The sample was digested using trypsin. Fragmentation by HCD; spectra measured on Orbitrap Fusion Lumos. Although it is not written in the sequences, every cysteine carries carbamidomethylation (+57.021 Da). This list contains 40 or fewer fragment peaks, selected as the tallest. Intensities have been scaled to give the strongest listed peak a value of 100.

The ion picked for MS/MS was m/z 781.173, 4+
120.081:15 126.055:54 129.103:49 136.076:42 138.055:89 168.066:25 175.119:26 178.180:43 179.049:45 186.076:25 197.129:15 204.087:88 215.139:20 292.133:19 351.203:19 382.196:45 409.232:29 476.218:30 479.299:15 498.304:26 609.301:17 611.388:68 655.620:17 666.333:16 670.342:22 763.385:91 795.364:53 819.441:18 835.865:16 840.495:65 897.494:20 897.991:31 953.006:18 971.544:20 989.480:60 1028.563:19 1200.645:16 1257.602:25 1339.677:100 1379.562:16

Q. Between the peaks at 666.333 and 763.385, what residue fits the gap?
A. A difference of 97.052 is observed; it matches proline (P), residue mass 97.053.

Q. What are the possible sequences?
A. RDILITQMGTAQGVGLKPGPVPEPGAEPHR
Chance of being right: 99%

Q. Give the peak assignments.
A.
175.12 → y(1)
197.13 → int. PV
215.14 → int. IT
351.20 → int. PGPV
382.20 → y(7)^2+
409.23 → y(3)
498.30 → b(4)
611.39 → b(5)
666.33 → y(6)
670.34 → y(13)^2+
763.39 → y(7)
819.44 → y(16)^2+
840.50 → b(7)
897.49 → y(18)^2+
897.99 → y(18)^2+ isotope
953.01 → y(19)-17^2+
971.54 → b(8)
989.48 → y(9)
1028.56 → b(9)
1200.65 → b(11)
1339.68 → y(13)

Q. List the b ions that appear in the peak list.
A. b4, b5, b7, b8, b9 and b11.

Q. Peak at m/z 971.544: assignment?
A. Assignment for m/z 971.544: b(8), i.e. the first 8 residues (RDILITQM), charge 1+.

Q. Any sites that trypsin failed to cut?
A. The peptide has 1, after R1.

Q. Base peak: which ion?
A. The peak at m/z 1339.677 is the ion y(13), which here means the last 13 residues (PGPVPEPGAEPHR), charge 1+.